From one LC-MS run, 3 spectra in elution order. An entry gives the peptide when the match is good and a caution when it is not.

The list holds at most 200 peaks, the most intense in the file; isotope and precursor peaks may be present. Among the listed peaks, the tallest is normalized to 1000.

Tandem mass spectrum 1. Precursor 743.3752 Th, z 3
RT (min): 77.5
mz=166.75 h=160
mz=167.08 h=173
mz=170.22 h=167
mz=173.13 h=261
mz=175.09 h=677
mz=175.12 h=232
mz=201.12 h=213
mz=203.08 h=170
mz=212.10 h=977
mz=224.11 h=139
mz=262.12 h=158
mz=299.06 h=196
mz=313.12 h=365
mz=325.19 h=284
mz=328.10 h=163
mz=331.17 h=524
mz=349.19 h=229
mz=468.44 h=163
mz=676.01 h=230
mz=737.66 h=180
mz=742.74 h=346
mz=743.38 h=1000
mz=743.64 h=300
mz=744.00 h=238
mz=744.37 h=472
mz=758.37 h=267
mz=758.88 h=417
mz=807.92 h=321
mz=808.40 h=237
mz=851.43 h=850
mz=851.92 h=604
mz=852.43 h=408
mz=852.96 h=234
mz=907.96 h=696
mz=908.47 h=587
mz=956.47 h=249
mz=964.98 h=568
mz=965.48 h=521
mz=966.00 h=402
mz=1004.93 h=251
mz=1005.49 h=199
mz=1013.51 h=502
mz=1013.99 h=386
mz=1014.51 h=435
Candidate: AMPNLSVIRPADGNETAAAW[Oxidation]K
Probability correct: 0.40
Next best: none
Identified fragments:
int(LS-CO)	173.13
a(2)	175.09
int(LS)	201.12
b(2)	203.08
int(PN)	212.10
int(PNL)	325.19
y(2)-H2O	331.17
y(2)	349.19
y(19)+++	676.01
y(14)++	758.37
y(14)++ iso1	758.88
y(15)++	807.92
y(16)++	851.43
y(16)++ iso1	851.92
y(16)++ iso2	852.43
y(17)++	907.96
y(17)++ iso1	908.47
y(18)-NH3++	956.47
y(18)++	964.98
y(18)++ iso1	965.48
y(19)++	1013.51

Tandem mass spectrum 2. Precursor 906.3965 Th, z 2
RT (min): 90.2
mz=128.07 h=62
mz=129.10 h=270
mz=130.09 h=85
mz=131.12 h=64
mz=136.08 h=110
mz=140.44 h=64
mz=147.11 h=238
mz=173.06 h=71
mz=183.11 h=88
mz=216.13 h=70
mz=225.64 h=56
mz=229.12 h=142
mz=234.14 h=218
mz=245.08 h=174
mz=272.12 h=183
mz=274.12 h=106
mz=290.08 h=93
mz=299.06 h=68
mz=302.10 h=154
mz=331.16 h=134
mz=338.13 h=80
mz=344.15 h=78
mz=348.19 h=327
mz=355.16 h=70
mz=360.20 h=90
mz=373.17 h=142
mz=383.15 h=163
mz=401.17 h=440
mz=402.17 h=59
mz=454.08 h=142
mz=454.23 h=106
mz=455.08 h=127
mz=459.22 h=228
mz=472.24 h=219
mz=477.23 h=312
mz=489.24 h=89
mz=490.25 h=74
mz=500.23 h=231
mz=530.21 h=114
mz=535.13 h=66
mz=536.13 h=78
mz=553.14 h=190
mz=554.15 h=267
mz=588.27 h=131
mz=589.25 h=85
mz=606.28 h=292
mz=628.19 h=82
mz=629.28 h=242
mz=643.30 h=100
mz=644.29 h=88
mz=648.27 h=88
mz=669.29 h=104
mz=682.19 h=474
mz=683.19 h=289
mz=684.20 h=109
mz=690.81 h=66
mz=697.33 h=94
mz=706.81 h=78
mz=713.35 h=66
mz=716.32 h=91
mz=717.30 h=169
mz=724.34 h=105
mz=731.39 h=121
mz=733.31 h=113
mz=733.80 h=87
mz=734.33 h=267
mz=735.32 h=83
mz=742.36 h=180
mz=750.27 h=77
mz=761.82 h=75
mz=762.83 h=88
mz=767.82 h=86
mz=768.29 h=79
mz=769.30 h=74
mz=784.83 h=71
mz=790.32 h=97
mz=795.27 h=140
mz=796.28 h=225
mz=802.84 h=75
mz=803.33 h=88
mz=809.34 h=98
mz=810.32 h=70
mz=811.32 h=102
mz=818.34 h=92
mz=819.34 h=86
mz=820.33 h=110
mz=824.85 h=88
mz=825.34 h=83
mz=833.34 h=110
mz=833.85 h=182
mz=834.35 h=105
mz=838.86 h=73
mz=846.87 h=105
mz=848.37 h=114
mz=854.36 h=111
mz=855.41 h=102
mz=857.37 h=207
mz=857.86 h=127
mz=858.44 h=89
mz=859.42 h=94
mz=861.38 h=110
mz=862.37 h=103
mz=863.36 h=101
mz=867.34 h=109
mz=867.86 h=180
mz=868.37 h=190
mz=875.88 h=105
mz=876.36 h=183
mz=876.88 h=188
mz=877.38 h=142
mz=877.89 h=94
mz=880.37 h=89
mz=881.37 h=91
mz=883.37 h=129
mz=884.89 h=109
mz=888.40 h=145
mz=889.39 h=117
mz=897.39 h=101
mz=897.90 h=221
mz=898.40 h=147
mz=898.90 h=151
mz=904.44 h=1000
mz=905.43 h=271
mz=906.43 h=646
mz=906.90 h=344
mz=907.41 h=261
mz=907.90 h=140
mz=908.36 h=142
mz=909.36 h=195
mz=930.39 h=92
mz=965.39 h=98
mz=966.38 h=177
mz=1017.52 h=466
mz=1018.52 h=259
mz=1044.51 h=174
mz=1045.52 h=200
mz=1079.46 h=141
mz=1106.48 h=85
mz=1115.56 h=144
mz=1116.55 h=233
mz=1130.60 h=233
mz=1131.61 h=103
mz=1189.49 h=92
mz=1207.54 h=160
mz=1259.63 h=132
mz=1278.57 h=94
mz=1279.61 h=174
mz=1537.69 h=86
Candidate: VGDEVEIIGLQEENSK with an iron(III) ion in place of three protons (+52.911 Da) (unlocalised)
Probability correct: 0.90
Next best: none
Identified fragments:
a(2)	129.10
y(1)-NH3	130.09
y(1)	147.11
y(2)-H2O	216.13
y(2)	234.14
b(3)	272.12
y(3)-NH3	331.16
y(3)	348.19
b(4)	454.08
y(4)-H2O	459.22
y(4)	477.23
int(LQEE)	500.23
b(5)-H2O	535.13
b(5)	553.14
y(5)-H2O	588.27
y(5)	606.28
b(6)	682.19
b(6) iso1	683.19
b(6) iso2	684.20
y(6)-H2O	716.32
y(6)-NH3	717.30
y(6)	734.33
y(13)-H2O++	761.82
b(7)	795.27
p-H2O++	897.39
y(8)	904.44
y(8) iso1	905.43
b(8)	908.36
b(9)	965.39
y(9)	1017.52
y(10)	1130.60
y(10) iso1	1131.61
b(11)-NH3	1189.49
y(11)	1259.63

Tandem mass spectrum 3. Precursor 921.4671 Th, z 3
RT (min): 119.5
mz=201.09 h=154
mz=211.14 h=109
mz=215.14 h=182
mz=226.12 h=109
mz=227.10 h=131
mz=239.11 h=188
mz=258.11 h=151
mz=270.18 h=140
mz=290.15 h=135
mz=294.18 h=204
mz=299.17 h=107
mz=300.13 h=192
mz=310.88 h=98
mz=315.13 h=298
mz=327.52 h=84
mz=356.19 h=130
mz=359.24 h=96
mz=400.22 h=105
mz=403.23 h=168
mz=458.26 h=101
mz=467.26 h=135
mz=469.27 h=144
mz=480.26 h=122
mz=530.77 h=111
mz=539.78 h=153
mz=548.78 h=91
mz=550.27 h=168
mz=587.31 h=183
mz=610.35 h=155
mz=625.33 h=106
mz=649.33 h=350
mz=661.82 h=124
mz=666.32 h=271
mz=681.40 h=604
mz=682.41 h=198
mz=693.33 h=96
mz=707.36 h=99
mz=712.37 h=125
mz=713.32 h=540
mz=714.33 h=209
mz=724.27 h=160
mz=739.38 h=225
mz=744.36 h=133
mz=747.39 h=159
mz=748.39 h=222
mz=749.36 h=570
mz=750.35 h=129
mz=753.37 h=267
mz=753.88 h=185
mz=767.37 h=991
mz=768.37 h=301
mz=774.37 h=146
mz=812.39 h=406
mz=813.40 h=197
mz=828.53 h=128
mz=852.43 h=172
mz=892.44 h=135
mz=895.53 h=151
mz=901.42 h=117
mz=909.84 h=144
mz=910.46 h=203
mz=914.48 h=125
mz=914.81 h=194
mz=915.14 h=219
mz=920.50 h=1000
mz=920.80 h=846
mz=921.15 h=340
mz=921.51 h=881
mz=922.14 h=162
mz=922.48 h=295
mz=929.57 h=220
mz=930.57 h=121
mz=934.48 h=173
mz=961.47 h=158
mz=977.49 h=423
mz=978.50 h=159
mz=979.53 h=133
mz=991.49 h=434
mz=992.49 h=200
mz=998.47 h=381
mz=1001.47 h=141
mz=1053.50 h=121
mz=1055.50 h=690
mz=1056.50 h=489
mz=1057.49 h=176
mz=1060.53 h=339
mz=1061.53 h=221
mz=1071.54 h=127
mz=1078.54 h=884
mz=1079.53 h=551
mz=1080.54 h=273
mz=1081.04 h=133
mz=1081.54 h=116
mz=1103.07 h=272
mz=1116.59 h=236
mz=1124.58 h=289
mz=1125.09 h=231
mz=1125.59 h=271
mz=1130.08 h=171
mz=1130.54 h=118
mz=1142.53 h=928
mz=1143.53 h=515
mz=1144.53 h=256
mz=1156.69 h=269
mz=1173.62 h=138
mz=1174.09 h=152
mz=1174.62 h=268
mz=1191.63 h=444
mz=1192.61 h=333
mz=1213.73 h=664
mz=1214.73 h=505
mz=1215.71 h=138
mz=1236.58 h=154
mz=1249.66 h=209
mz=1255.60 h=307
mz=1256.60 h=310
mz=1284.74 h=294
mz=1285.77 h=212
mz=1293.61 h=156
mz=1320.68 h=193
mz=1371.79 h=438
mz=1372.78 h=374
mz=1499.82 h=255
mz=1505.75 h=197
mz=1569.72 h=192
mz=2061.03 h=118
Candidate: THLQDATPLTLGQEISGWVYM[Oxidation]LDR isolated at M+2
Probability correct: 0.99
Next best: none
PTMs: oxidation on M21
Elemental formula: C122H190N32O39S
Identified fragments:
int(PL)	211.14
int(LT)	215.14
b(2)	239.11
int(QE)	258.11
y(2)	290.15
int(LGQ)	299.17
int(QDA)	315.13
int(TLGQ)	400.22
y(3)	403.23
b(4)	480.26
b(10)-H2O++	530.77
b(10)++	539.78
y(4)	550.27
b(11)-H2O++	587.31
int(PLTLGQ)	610.35
y(5)-CH4SO	649.33
b(6)	666.32
y(5)	713.32
y(5) iso1	714.33
y(6)-CH4SO	748.39
b(7)-H2O	749.36
b(14)++	753.37
b(14)++ iso1	753.88
b(7)	767.37
b(7) iso1	768.37
y(6)	812.39
y(6) iso1	813.40
y(15)++	892.44
y(7)-CH4SO	934.48
b(9)	977.49
b(9) iso1	978.50
y(8)-CH4SO	991.49
y(8)-CH4SO iso1	992.49
y(7)	998.47
y(8)	1055.50
y(8) iso1	1056.50
y(8) iso2	1057.49
b(10)-H2O	1060.53
b(10)-H2O iso1	1061.53
b(10)	1078.54
b(10) iso1	1079.53
b(10) iso2	1080.54
b(10) iso3	1081.54
y(9)	1142.53
y(9) iso1	1143.53
y(9) iso2	1144.53
b(11)-H2O	1173.62
b(11)-NH3	1174.62
b(11)	1191.63
y(10)	1255.60
y(10) iso1	1256.60
b(23)++	1293.61
b(14)	1505.75
y(13)	1569.72

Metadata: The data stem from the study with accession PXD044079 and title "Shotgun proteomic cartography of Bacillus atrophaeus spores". The material is from Bacillus atrophaeus ATCC 9372. Spore proteins briefly migrated on SDS-PAGE, excised as a single band, trypsin digested, and analysed by LC-MS/MS on a Q Exactive HF. Sample details: strain: ATCC 9372; material: spores; extract: SDS-PAGE single band, trypsin digest. Protein digestion was performed with trypsin. Recorded on Q Exactive HF.